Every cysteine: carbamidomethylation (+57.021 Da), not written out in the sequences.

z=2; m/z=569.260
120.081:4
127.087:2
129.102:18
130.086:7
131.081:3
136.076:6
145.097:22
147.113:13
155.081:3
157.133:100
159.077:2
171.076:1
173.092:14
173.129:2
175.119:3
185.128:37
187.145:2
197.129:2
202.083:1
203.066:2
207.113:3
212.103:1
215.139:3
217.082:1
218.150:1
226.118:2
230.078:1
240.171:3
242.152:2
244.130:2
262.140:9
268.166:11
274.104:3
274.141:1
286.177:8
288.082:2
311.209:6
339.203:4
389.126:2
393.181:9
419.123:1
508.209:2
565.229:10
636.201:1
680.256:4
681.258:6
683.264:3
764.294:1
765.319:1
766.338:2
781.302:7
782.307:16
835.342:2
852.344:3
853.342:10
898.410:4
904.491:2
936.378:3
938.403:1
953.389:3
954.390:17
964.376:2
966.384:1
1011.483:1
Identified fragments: 147.113 = y1 +K, 262.140 = y2 +D, 393.181 = y3 +M, 508.209 = y4 +D, 565.229 = y5 +G, 680.256 = y6 +D, 781.302 = y7 +T, 852.344 = y8 +A, 953.389 = y9 +T, 185.128 = b2 +AL, 286.177 = b3 +T, 129.102 = y1-H2O, 130.086 = y1-NH3, 244.130 = y2-H2O, 268.166 = b3-H2O, 339.203 = b4-H2O, 157.133 = a2, 145.097 = int. TA-CO, 155.081 = int. TA-H2O, 173.092 = int. TA, 187.145 = int. LT-CO, 197.129 = int. LT-H2O, 215.139 = int. LT, 217.082 = int. TD, 274.104 = int. TDG, 274.141 = int. TAT, 288.082 = int. DGD, 419.123 = int. DGDM
Sequence: ALTATDGDMDK - very high
Mods: none
Chemical formula: C45H76N12O20S
Bond coverage: 9 of 10
Stretches of unproven order: A1-L2

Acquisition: The protease here was trypsin. Setup: Q Exactive HF, HCD.